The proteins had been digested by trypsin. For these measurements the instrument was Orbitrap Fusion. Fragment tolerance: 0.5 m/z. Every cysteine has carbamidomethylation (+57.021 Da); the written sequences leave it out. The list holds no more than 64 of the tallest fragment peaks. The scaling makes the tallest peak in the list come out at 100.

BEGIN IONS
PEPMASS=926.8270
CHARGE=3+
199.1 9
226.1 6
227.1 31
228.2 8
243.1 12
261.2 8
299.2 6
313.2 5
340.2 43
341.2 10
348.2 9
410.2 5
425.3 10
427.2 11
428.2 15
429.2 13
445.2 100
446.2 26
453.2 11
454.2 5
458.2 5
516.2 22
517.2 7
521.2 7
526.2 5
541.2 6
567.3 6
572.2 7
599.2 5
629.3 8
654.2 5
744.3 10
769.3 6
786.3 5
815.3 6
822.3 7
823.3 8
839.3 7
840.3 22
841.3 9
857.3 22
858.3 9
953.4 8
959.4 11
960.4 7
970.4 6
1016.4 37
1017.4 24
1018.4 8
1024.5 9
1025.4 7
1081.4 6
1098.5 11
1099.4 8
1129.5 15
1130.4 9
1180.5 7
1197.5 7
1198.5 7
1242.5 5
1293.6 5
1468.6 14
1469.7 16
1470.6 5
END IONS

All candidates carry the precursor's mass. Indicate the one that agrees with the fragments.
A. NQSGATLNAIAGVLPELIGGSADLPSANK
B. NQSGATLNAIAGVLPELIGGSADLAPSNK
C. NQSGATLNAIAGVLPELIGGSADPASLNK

B, NQSGATLNAIAGVLPELIGGSADLAPSNK.

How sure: 99%
Identified fragments: 445.2 (y4); 1016.4 (y11); 446.2 (y4 isotope); 1017.4 (y11 isotope); 857.3 (b9); 516.2 (y5); 840.3 (b9-NH3); 1129.5 (y12); 428.2 (y4-NH3); 1468.6 (y15); 243.1 (b2 or y2-H2O); 1098.5 (b12); 959.4 (y10); 427.2 (y4-H2O); 744.3 (y7); 841.3 (b9-NH3 isotope); 348.2 (y3); 858.3 (b9 isotope); 1024.5 (b11-NH3); 1130.4 (y12 isotope); 953.4 (b10-NH3); 629.3 (y6); 261.2 (y2); 1099.4 (b12 isotope); 1197.5 (b13); 960.4 (y10 isotope); 1180.5 (b13-NH3); 1198.5 (b13 isotope); 517.2 (y5 isotope); 839.3 (b9-H2O); 1025.4 (b11-NH3 isotope); 226.1 (b2-NH3); 970.4 (b10); 1081.4 (b12-NH3); 541.2 (b6-H2O); 815.3 (y8); 1242.5 (y13); 1293.6 (b14-NH3); 786.3 (b8); 458.2 (b5); 654.2 (b7-H2O)